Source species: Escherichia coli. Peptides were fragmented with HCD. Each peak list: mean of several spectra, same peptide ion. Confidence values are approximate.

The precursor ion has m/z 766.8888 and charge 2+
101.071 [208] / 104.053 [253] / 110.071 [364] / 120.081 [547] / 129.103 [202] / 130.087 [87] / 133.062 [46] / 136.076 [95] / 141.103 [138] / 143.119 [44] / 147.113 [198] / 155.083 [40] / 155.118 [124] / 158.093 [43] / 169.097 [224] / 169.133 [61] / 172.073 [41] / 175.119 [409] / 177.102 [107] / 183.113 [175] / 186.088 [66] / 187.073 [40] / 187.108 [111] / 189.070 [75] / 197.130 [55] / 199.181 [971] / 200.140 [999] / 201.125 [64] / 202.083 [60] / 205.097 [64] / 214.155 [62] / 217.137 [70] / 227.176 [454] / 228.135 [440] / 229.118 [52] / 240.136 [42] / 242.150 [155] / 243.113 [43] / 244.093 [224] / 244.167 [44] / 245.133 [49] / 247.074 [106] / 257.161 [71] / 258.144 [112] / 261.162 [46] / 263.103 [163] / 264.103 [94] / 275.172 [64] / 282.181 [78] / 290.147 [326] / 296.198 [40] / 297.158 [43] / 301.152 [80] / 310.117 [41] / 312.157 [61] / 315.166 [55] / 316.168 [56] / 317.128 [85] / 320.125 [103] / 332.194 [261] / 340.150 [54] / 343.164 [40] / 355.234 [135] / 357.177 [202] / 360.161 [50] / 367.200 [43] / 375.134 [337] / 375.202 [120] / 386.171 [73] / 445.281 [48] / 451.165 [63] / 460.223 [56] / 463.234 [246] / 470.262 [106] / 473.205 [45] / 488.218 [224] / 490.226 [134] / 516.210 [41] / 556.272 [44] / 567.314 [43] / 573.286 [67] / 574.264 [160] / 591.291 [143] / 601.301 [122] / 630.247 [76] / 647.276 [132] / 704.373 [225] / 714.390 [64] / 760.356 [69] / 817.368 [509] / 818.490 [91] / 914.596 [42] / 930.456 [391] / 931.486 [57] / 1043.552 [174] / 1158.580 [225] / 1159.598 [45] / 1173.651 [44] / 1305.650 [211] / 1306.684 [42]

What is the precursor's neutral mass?
First m/z − 1.00728, then × 2: 1531.763 Da.

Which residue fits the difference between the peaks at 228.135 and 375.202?
The two peaks differ by 147.067; this matches phenylalanine (F), residue mass 147.068.

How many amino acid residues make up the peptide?
The peptide has 13 residues.

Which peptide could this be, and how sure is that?
NLFDIIGINQDDR (confident)

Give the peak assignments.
{"Q immonium": 101.071, "F immonium": 120.081, "y1-17": 158.093, "y1": 175.119, "a2": 200.140, "b2": 228.135, "y2": 290.147, "b3": 375.202, "b4-17": 473.205, "b4": 490.226, "y4-17": 516.210, "y5-17": 630.247, "y5": 647.276, "y6": 760.356, "y7": 817.368, "y8": 930.456, "y9": 1043.552, "y10": 1158.580, "y10 13C": 1159.598, "y11": 1305.650}

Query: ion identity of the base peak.
Peak at m/z 200.140, assigned a2: the first 2 residues (NL), charge 1+, minus CO.

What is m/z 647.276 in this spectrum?
mz=647.276; ion=y5; description=the last 5 residues (NQDDR), charge 1+

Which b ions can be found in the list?
b2, b3 and b4.